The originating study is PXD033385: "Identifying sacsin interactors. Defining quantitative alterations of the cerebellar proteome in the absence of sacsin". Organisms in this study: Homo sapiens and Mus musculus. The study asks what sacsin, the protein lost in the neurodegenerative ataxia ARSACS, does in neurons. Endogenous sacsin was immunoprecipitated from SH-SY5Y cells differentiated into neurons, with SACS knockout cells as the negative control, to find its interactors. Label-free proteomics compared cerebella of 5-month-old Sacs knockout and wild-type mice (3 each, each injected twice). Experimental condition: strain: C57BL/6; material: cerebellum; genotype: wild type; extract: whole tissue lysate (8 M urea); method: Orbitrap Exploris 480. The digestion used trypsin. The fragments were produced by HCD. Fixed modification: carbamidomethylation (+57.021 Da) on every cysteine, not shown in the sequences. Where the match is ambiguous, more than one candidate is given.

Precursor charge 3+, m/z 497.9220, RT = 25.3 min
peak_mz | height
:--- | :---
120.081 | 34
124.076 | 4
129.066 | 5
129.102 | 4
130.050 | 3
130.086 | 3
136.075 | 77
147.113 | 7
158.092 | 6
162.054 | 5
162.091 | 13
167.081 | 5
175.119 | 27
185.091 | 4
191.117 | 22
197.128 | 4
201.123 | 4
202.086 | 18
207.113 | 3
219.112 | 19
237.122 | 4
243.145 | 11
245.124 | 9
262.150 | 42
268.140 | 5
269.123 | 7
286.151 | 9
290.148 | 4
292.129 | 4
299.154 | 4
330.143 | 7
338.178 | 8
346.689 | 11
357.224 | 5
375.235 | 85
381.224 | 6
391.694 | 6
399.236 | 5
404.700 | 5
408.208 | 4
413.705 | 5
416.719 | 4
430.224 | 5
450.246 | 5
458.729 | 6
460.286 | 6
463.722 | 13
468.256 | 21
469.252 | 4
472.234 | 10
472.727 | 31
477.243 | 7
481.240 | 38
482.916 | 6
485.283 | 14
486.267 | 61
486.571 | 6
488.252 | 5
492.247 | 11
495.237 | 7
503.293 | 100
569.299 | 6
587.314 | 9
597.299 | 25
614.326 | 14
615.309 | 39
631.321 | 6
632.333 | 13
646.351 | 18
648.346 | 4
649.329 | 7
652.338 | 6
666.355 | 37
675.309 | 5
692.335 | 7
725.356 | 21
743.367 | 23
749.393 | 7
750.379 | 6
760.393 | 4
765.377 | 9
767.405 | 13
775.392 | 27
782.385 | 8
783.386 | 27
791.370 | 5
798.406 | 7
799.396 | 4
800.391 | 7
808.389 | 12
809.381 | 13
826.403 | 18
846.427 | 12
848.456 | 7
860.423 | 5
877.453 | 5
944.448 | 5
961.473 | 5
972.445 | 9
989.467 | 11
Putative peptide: no confident match
Measured neutral mass: 1490.744 Da